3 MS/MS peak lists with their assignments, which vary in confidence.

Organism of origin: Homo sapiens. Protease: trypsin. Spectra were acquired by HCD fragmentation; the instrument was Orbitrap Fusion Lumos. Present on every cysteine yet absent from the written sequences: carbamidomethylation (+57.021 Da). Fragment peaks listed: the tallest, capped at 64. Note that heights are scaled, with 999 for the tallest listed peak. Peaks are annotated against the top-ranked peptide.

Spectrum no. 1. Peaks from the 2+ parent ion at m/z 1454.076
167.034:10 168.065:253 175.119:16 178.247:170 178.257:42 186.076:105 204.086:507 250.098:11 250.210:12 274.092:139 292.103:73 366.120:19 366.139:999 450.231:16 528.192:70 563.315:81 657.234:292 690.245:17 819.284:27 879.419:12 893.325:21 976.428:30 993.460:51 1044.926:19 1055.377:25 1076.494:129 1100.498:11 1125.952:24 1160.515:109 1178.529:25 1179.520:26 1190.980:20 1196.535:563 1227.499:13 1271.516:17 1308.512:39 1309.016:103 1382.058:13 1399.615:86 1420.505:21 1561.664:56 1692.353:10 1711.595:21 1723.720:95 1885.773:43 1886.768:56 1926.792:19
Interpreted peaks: 366.14 HexHexNAc oxonium | 1196.54 Y1 | 204.09 HexNAc oxonium | 657.23 HexHexNAcNeuAc oxonium | 168.07 HexNAc-2H2O oxonium | 274.09 NeuAc-H2O oxonium | 186.08 HexNAc-H2O oxonium | 1723.72 Y4 | 1399.62 Y2 | 563.32 y5 | 292.10 NeuAc oxonium | 528.19 Hex2HexNAc oxonium | 1561.66 Y3 | 1886.77 Y5 isotope | 993.46 Y0 | 1885.77 Y5 | 450.23 y4 | 175.12 y1 | 879.42 y8
Suggested sequence: N(+1913.68)NSDISSTR
P(correct): 0.90
Modifications: an N-glycan of composition HexNAc4Hex5NeuAc1 on N1
Elemental formula: C110H183N19O71

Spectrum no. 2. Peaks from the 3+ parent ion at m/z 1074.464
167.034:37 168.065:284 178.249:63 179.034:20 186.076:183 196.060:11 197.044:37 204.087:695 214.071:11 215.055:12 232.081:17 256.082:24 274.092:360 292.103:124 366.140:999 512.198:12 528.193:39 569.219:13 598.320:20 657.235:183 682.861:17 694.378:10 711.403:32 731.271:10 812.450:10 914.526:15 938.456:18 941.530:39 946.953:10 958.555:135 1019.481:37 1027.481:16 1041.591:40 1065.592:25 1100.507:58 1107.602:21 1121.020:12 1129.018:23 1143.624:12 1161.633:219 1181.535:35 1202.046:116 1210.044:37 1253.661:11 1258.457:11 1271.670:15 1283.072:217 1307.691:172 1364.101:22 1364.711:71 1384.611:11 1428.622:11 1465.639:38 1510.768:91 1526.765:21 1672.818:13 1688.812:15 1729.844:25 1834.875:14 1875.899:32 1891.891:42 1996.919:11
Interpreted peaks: 366.14 HexHexNAc oxonium | 204.09 HexNAc oxonium | 274.09 NeuAc-H2O oxonium | 168.07 HexNAc-2H2O oxonium | 1161.63 Y1 | 657.24 HexHexNAcNeuAc oxonium | 186.08 HexNAc-H2O oxonium | 1307.69 Y1+Fuc | 958.56 Y0 | 292.10 NeuAc oxonium | 1510.77 Y2+Fuc | 1364.71 Y2 | 528.19 Hex2HexNAc oxonium | 711.40 b7 | 1526.77 Y3 | 598.32 b6 | 682.86 Y2 2+ | 1688.81 Y4 | 512.20 HexHexNAcFuc oxonium | 812.45 b8 | 694.38 b7-NH3
Suggested sequence: TPLTAN(+2262.81)ITK
P(correct): 0.90
Modifications: an N-glycan of composition HexNAc5Hex5Fuc1NeuAc1 on N6
Elemental formula: C129H217N17O76

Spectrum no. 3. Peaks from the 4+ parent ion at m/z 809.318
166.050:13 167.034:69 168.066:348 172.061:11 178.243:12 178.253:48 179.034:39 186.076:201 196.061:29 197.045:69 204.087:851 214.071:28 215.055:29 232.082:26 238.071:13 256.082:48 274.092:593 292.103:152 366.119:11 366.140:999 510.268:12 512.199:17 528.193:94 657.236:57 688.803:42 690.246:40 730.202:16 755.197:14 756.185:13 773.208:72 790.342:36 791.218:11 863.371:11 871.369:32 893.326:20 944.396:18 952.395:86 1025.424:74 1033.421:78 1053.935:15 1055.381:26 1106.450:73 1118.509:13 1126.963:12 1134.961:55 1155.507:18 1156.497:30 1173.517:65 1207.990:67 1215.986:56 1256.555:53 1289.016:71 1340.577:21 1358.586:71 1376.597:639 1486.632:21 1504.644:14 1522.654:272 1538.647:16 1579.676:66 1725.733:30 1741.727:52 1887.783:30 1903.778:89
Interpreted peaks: none made
Suggested sequence: unknown